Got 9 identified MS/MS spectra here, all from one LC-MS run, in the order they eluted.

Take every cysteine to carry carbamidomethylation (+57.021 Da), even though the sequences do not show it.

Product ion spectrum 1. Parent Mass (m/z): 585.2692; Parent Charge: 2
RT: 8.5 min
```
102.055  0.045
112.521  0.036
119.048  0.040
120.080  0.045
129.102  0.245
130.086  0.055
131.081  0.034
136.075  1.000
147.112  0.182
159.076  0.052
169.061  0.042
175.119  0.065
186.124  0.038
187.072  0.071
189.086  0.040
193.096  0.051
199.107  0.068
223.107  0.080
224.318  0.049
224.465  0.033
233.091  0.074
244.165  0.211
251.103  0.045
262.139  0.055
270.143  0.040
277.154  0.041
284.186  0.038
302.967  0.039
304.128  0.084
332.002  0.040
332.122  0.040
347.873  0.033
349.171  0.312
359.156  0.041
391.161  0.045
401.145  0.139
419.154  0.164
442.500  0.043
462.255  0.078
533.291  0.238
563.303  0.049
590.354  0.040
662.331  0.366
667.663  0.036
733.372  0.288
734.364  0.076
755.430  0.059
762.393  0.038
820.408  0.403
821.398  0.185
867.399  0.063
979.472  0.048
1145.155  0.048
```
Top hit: EGYSAEAISDK
Estimated confidence: confident, 99%
Peaks accounted for:
ion	m/z
Imm-Y	136.08
y8	820.41
y6	662.33
y3	349.17
y7	733.37
y1-H2O	129.10
y5	533.29
y1	147.11
b4-H2O	419.15
YS-CO internal	223.11
y4	462.26
YS-H2O internal	233.09
b2	187.07
y1-NH3	130.09
y2	262.14
a2	159.08
YS internal	251.10
a1	102.06
b2-H2O	169.06
SAEA internal	359.16
b3-H2O	332.12

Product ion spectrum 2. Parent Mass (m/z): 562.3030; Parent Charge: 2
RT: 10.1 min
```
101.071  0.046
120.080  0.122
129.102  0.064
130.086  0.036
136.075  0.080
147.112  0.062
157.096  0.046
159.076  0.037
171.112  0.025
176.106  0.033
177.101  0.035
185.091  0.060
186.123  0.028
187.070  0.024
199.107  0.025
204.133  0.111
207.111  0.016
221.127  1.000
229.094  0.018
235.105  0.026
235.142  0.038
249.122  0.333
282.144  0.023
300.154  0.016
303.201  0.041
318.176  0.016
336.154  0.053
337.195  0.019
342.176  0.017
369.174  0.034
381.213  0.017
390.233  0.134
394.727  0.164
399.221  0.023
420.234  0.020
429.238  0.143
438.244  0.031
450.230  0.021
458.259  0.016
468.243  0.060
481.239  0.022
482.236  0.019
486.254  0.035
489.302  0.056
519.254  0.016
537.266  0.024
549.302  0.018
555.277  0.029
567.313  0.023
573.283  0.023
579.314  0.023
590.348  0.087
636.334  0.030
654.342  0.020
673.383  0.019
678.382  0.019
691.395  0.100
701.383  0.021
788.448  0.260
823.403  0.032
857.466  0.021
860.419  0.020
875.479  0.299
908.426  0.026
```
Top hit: TFSPTTVSVGK
Estimated confidence: confident, 99%
Peaks accounted for:
ion	m/z
a2	221.13
b2	249.12
y9	875.48
y8	788.45
y8(2+)	394.73
y9-H2O(2+)	429.24
y4	390.23
Imm-F	120.08
y2	204.13
y7	691.40
y6	590.35
y1-H2O	129.10
y1	147.11
SP internal	185.09
y5	489.30
b3	336.15
VG internal	157.10
y3	303.20
y1-NH3	130.09
PTTVS internal	486.25
y9(2+)	438.24
y2-H2O	186.12
FS internal	235.11
PT-CO internal	171.11
PT internal	199.11
PTT-H2O internal	282.14
PTTV internal	399.22
y9-H2O	857.47
y7-H2O(2+)	337.20
y7-H2O	673.38
PTT internal	300.15
FS-CO internal	207.11

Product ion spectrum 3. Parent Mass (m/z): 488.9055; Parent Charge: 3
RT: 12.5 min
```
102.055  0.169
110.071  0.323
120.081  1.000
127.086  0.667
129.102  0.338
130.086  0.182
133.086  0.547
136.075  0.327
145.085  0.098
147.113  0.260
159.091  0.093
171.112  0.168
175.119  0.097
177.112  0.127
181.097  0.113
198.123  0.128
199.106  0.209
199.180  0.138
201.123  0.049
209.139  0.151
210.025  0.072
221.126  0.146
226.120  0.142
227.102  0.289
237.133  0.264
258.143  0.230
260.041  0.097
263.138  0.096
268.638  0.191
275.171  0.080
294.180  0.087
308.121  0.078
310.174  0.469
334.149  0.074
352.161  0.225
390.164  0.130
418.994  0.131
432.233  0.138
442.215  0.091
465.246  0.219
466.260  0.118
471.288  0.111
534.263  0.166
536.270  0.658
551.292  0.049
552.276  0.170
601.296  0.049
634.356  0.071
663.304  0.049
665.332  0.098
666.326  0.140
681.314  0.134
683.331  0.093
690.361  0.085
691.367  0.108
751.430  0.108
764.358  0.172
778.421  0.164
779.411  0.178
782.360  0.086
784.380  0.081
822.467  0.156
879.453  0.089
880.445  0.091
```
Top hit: HVDLSETFPEYK
Estimated confidence: confident, 99%
Peaks accounted for:
ion	m/z
Imm-F	120.08
y4	536.27
y2	310.17
y1-H2O	129.10
Imm-Y	136.08
Imm-H	110.07
PE internal	227.10
b2	237.13
y1	147.11
b3	352.16
b4	465.25
PE-CO internal	199.11
y4(2+)	268.64
y1-NH3	130.09
b7-H2O	764.36
b5	552.28
Imm-E	102.06
b5-H2O	534.26
a2	209.14
b6	681.31
PEY internal	390.16
y5-H2O	665.33
y5	683.33
b7	782.36
y6	784.38
b3-H2O	334.15
LS internal	201.12
b6-H2O	663.30

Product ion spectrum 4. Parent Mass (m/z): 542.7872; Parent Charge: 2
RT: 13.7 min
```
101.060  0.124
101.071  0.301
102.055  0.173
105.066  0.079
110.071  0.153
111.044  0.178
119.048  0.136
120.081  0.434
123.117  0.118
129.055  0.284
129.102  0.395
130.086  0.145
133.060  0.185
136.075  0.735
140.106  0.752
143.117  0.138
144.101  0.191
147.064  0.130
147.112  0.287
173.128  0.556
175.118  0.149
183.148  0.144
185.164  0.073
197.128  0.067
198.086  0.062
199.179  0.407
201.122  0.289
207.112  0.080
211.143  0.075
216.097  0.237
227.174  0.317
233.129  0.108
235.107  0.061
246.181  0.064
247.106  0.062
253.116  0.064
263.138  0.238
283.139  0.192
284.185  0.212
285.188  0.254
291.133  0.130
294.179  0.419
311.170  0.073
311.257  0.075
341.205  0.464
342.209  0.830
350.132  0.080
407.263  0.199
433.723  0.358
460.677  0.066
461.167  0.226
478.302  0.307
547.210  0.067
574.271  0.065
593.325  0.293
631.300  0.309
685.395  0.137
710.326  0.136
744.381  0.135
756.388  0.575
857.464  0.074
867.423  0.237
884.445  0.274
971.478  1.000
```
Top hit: ISQYDALFK
Estimated confidence: confident, 99%
Peaks accounted for:
ion	m/z
y8	971.48
Imm-Y	136.08
y6	756.39
a2	173.13
Imm-F	120.08
y2	294.18
y1-H2O	129.10
y7-H2O(2+)	433.72
y4	478.30
Imm-Q	101.07
y5	593.33
b2	201.12
y1	147.11
y7	884.45
SQ internal	216.10
y7-NH3	867.42
y3	407.26
y1-NH3	130.09
YDA internal	350.13
b3-H2O	311.17
SQ-H2O internal	198.09

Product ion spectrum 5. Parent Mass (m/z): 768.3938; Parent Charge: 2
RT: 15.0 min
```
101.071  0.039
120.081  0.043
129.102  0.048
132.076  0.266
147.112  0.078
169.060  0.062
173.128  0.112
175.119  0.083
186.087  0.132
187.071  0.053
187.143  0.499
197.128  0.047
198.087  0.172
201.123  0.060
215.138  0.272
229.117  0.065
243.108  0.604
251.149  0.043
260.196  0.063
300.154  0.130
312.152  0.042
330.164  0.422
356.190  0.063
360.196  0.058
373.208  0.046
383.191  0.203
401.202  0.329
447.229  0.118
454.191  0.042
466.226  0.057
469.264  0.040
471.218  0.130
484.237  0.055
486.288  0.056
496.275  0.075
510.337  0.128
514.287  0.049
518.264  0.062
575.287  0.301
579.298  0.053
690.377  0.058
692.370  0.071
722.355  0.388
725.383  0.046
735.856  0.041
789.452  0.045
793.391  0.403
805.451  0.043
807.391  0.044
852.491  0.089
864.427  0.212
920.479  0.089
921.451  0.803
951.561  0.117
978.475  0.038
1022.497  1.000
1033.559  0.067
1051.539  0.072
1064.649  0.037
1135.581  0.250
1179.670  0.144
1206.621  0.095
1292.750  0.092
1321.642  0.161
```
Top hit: TLDALTGAAFGASGQR
Estimated confidence: confident, 99%
Peaks accounted for:
ion	m/z
y11	1022.50
y10	921.45
a2	187.14
b3	330.16
y8	793.39
y7	722.36
b4	401.20
y6	575.29
b2	215.14
y12	1135.58
y9	864.43
b4-H2O	383.19
y14	1321.64
GQ internal	186.09
LDA internal	300.15
y4	447.23
y13	1206.62
y1	175.12
b5-H2O	496.28
LD internal	229.12
y5	518.26
LD-CO internal	201.12
y3	360.20
a5	486.29
DA internal	187.07
b5	514.29
b2-H2O	197.13
b8-H2O	725.38
a4	373.21
Imm-F	120.08
b3-H2O	312.15
Imm-Q	101.07

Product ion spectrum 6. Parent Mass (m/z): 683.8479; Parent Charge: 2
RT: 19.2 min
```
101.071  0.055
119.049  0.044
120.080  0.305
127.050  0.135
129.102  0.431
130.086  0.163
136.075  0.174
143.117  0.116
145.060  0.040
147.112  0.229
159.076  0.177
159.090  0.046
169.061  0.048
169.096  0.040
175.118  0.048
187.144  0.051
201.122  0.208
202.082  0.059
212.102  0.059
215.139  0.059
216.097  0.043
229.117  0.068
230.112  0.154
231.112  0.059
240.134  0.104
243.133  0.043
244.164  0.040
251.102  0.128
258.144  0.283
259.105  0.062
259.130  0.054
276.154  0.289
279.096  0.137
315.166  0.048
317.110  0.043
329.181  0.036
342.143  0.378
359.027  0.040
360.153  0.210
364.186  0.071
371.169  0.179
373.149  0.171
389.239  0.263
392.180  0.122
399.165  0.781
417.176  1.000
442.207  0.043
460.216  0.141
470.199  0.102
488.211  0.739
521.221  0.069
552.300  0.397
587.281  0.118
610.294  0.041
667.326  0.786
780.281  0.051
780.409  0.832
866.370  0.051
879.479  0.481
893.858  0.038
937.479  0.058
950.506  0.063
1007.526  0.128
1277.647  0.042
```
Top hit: [Gln->pyro-Glu]-QFTGAVIDYIEK
Estimated confidence: confident, 99%
Peaks accounted for:
ion	m/z
b4	417.18
y6	780.41
y5	667.33
b4-H2O	399.17
b5	488.21
y7	879.48
y1-H2O	129.10
y4	552.30
b3-H2O	342.14
Imm-F	120.08
y2	276.15
y2-H2O	258.14
y3	389.24
y1	147.11
b3	360.15
ID-CO internal	201.12
TG internal	159.08
Imm-Y	136.08
y1-NH3	130.09
TGA internal	230.11
a5	460.22
DY internal	279.10
y9	1007.53
DY-CO internal	251.10
IDY internal	392.18
b6	587.28
b5-H2O	470.20
DYIE internal	521.22
ID internal	229.12
y8	950.51
b2	259.11
TGA-H2O internal	212.10
a2	231.11
IE-CO internal	215.14
Imm-Q	101.07
y2-NH3	259.13
IE internal	243.13
TGAV internal	329.18

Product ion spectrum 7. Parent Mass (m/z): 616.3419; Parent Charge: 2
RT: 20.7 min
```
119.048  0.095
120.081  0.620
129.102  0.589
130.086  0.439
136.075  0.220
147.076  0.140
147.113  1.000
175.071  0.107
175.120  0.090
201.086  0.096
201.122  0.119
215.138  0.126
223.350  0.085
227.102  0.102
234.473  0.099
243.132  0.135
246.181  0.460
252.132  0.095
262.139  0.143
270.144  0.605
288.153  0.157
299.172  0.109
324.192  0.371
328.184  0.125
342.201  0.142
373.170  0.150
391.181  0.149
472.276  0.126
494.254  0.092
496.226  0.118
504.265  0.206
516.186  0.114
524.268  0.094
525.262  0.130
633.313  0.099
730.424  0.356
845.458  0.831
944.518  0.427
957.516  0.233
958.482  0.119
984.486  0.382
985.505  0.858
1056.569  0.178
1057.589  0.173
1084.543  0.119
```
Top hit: SSLVDLLLEDK
Estimated confidence: confident, 99%
Peaks accounted for:
ion	m/z
y1	147.11
y7	845.46
b3-H2O	270.14
y1-H2O	129.10
y1-NH3	130.09
y8	944.52
y6	730.42
y4	504.27
b3	288.15
y3-H2O	373.17
y3	391.18
y2	262.14
DLL internal	342.20
a2	147.08
LE internal	243.13
LE-CO internal	215.14
LVD internal	328.18
SL internal	201.12
b2	175.07

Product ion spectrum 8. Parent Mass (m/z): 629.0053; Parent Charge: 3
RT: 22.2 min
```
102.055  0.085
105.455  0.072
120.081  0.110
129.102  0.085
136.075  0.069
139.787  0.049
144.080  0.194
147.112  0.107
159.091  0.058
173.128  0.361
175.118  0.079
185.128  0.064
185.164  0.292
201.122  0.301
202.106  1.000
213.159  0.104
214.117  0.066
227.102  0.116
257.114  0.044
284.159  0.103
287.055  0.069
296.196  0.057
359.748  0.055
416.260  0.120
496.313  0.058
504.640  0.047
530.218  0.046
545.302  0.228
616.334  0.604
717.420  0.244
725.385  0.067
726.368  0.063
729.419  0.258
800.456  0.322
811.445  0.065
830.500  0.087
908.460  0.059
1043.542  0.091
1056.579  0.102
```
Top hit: TVNSVELVNEALAEIQR
Estimated confidence: confident, 99%
Peaks accounted for:
ion	m/z
y5	616.33
a2	173.13
y7	800.46
b2	201.12
LV-CO internal	185.16
y6	729.42
y4	545.30
y3	416.26
LV internal	213.16
y9	1043.54
Imm-E	102.06
y1	175.12
b7-H2O	725.39
VN internal	214.12
AL internal	185.13
b7-NH3	726.37

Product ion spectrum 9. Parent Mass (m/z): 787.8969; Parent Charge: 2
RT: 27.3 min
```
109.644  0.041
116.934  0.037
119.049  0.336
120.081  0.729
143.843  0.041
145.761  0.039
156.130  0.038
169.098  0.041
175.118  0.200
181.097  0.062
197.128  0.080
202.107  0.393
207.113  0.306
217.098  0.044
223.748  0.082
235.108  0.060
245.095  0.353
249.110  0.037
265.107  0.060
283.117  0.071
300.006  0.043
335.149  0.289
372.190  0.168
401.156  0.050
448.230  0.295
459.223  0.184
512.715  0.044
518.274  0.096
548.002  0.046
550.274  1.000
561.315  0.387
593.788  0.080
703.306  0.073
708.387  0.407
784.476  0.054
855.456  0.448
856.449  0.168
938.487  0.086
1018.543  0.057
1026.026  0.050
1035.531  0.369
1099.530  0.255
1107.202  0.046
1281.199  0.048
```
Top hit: QIFSPM[Oxidation]FFLLCR
Estimated confidence: confident, 99%
Peaks accounted for:
ion	m/z
y8(2+)	550.27
Imm-F	120.08
y6	855.46
y5	708.39
y4	561.32
PM[Oxidation] internal	245.10
FS-CO internal	207.11
y3	448.23
y2	335.15
y8	1099.53
y1	175.12
b4-NH3	459.22
b3-NH3	372.19
y8-CH4SO(2+)	518.27
y7-CH4SO	938.49
y9(2+)	593.79
b6-NH3	703.31
FS internal	235.11
PM[Oxidation]-CO internal	217.10

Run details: Organisms in this study: Dictyostelium discoideum and Salmonella enterica subsp. enterica serovar Typhimurium str. 14028S. The study asks how the Salmonella Typhimurium effectors SopB and SifA remodel the Salmonella-containing vacuole in the amoeba Dictyostelium discoideum. Fractions enriched in the vacuoles were isolated from amoebae infected with wild-type, sopB or sifA bacteria and analysed by gel-fractionated shotgun proteomics. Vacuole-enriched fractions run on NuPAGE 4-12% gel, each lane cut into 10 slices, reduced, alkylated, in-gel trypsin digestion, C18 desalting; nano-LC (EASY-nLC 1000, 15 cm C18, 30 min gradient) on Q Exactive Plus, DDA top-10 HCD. Experimental condition: fraction: gel slice 7. enzyme=trypsin. Fragmentation method: HCD.